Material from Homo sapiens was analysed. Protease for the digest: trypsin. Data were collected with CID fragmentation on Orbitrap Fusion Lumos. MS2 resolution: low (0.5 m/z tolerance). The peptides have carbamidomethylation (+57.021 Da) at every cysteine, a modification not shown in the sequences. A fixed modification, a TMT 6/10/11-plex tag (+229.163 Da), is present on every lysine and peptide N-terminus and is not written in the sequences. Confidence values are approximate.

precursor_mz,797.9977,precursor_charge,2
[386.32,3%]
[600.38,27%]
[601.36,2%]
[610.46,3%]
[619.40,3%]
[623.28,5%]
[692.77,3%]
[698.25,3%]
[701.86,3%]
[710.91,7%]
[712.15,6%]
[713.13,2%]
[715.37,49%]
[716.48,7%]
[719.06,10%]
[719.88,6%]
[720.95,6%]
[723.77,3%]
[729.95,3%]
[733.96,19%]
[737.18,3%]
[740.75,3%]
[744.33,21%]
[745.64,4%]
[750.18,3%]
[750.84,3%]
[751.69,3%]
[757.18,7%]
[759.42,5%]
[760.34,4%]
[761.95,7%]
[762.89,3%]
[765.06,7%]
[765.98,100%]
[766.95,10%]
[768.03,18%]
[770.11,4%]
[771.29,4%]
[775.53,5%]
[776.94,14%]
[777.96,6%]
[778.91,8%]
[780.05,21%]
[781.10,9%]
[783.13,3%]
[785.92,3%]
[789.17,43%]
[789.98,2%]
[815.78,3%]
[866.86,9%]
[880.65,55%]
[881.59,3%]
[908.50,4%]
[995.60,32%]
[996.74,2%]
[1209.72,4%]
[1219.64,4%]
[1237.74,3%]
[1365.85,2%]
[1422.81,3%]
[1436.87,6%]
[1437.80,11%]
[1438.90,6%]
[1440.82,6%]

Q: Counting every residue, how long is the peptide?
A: The peptide has 7 residues.

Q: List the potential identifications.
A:
- RVDDFKK - 0.95

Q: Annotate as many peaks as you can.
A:
386.32 → b1
600.38 → b3
601.36 → b3 isotope
715.37 → b4
789.17 → prec-H2O^2
880.65 → y3
881.59 → y3 isotope
995.60 → y4
996.74 → y4 isotope
1209.72 → y6
1219.64 → b6

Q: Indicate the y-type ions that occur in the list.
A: y3, y4 and y6.

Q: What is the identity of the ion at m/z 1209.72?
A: Peak m/z 1209.72 -> y6: the last 6 residues (VDDFKK), charge 1+.

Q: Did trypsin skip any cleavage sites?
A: 2, located after R1 and K6.

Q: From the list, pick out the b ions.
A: b1, b3, b4 and b6.